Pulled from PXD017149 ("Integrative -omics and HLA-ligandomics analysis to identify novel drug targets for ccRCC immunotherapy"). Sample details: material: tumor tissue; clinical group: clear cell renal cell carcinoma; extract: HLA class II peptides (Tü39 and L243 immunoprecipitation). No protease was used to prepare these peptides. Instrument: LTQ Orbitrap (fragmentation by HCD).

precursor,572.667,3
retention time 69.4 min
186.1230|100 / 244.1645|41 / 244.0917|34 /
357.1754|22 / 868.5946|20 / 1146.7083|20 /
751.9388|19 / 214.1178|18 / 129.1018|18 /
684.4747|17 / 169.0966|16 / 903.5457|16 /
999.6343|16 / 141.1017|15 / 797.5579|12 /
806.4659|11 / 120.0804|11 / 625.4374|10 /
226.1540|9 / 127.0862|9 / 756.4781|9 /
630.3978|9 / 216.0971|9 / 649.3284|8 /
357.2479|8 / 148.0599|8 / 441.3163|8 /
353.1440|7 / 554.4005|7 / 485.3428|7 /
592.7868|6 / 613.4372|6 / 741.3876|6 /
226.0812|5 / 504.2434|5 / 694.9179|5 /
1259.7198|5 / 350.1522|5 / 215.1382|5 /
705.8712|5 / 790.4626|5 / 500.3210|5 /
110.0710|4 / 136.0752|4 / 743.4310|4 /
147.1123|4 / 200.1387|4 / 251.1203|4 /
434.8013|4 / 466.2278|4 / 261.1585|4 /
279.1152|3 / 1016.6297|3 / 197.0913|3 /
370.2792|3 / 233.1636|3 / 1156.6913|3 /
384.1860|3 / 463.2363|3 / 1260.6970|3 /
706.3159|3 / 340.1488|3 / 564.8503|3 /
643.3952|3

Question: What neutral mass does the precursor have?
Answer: It is 1714.979 Da, since (m/z − 1.00728) × 3 gives that value.

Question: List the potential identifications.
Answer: NVNEIFMAIAKKLPK - confident

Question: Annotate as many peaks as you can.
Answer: 120.0804 Imm-F; 129.1018 y1-H2O+; 147.1123 y1+; 186.1230 a2+; 197.0913 b2-NH3+; 200.1387 internal AK; 214.1178 b2+; 216.0971 internal NE-CO; 226.0812 internal NE-H2O; 226.1540 y2-H2O+; 233.1636 internal IF-CO; 244.0917 internal NE; 244.1645 y2+; 251.1203 internal FM-CO; 261.1585 internal IF; 279.1152 internal FM; 350.1522 internal FMA; 357.1754 internal NEI; 357.2479 y3+; 370.2792 internal KKL; 434.8013 y8++; 441.3163 internal IAKK; 463.2363 internal IFMA; 485.3428 y4+; 500.3210 y9++; 504.2434 internal NEIF; 613.4372 y5+; 630.3978 y11++; 684.4747 y6+; 694.9179 y12++; 743.4310 y13-NH3++; 751.9388 y13++; 797.5579 y7+; 868.5946 y8+; 999.6343 y9+; 1146.7083 y10+

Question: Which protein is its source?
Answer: Ras-related protein Rab-5A (RAB5A, P20339), residues 169 to 183; it is shared, with other genes numbering 1.

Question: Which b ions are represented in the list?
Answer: b2.